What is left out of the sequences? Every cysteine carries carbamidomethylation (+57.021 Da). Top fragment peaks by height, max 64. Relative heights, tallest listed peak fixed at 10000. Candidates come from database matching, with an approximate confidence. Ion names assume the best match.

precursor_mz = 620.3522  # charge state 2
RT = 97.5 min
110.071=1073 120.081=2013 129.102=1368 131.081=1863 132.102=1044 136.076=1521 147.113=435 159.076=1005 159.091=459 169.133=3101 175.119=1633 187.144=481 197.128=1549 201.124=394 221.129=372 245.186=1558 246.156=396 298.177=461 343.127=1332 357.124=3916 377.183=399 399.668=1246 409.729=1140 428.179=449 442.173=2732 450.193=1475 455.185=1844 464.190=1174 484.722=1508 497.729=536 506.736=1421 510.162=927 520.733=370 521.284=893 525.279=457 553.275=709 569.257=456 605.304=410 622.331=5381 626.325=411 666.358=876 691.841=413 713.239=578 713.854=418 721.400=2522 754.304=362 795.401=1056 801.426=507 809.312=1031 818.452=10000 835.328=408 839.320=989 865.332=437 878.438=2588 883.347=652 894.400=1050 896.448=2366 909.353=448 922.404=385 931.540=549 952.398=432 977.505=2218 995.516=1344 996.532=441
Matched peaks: 132.102 [y1 +L], 245.186 [y2 +I], 159.076 [b2 +SA], 553.275 [b6], 666.358 [b7 +L], 795.401 [b8 +E], 896.448 [b9 +T], 995.516 [b10 +V], 878.438 [b9-18], 977.505 [b10-18], 131.081 [a2], 525.279 [a6], 110.071 [immonium H]
Best hit: SALSGHLETVIL
Match confidence: almost certain
Next best: none found
Elemental formula: C55H94N14O18
Precursor mass error: +2.3 ppm
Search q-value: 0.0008
Protein: Annexin A2 (ANXA2, P04272)
Position in protein: 89-100
Taxon: Bos taurus
Cleavage: one end was not made by the enzyme
Stretches of unproven order: S1-A2, L3-H6

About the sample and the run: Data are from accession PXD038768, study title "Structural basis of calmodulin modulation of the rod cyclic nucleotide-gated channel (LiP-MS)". Organism of origin: Bos taurus. Conditions of this sample: material: rod outer segment membranes. Digestion enzyme: trypsin. Run on Orbitrap Exploris 480, fragmented with HCD.